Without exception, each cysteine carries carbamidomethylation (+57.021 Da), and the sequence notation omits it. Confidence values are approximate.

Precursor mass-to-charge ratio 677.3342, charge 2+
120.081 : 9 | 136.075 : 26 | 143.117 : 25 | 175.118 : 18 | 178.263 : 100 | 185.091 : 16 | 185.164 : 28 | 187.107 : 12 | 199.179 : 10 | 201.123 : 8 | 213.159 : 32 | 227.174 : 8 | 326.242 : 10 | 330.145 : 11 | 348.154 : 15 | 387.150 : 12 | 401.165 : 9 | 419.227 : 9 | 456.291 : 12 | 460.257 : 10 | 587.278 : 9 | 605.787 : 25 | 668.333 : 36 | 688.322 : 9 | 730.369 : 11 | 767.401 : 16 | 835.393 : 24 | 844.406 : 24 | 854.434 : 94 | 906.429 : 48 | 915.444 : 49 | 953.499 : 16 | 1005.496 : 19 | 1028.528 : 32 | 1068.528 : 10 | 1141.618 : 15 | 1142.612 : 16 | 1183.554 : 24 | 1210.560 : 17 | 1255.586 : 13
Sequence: GIDDVSVTSFSAR
Confidence in the match: high
Alternatives: nothing close
Matched intensity: 29% | Bonds covered: 7 of 12 | Protein: NIF3-like protein 1 (NIF3L1, A0A096N0A0)
Marked peaks:
m/z 175.118: y1
m/z 668.333: y6
m/z 767.401: y7
m/z 854.434: y8
m/z 953.499: y9
m/z 1068.528: y10
m/z 1183.554: y11
m/z 401.165: b4
m/z 143.117: a2
m/z 120.081: imm(F)

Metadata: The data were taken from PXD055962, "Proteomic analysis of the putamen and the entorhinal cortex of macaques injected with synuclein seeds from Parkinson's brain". enzyme=trypsin. Fragmentation was carried out by HCD, with Orbitrap Fusion Lumos as the instrument.